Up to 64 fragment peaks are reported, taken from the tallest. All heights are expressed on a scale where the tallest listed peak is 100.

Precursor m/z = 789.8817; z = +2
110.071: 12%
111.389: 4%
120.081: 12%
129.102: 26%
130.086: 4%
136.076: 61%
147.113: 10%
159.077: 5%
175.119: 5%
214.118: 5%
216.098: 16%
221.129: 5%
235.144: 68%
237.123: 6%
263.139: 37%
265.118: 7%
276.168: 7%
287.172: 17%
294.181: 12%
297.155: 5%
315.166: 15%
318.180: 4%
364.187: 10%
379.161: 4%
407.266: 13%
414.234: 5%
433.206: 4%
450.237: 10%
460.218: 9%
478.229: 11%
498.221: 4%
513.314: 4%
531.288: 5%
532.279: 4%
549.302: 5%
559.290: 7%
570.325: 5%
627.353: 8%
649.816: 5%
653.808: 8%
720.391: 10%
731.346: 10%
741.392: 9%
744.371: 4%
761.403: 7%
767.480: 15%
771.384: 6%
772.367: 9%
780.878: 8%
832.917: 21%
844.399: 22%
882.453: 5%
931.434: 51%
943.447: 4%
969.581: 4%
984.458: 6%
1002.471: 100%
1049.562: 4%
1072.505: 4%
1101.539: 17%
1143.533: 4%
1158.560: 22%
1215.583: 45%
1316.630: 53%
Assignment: VYTGGVASCNGYLFK
How sure: 99%
PTMs: none; Molecular formula: C72H107N17O21S; Precursor mass error: -3.8 ppm; Cleavages seen: 13 of 14; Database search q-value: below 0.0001; Protein: Beta-lactamase domain protein (Amuc_2026, B2UP65); Observed mass: 1577.749 Da
Peak identities:
1002.471  y9
235.144  a2
136.076  imm(Y)
1316.630  y13
931.434  y8
1215.583  y12
263.139  b2
129.102  y1-H2O
1158.560  y11
844.399  y7
1101.539  y10
216.098  internal TGG
315.166  internal TGGV
407.266  y3
294.181  y2
120.081  imm(F)
478.229  b5
147.113  y1
364.187  b3
731.346  y14-H2O²⁺
450.237  a5
460.218  b5-H2O
741.392  y6
780.878  precursor-H2O²⁺
627.353  y5
265.118  internal YT
276.168  y2-H2O
559.290  b6-H2O
237.123  internal YT-CO
984.458  y9-H2O
159.077  internal TG
649.816  y13-H2O²⁺
570.325  y4
214.118  internal GGV
130.086  y1-NH3
379.161  internal YTGG

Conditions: Taxonomy: Akkermansia muciniphila ATCC BAA-835. Conditions of this sample: strain: MucT (ATCC BAA-835); material: cells; medium: basal medium; treatment: vehicle control; time: 21 h. The digesting enzyme was trypsin. Run on Orbitrap Exploris 480, fragmented with HCD.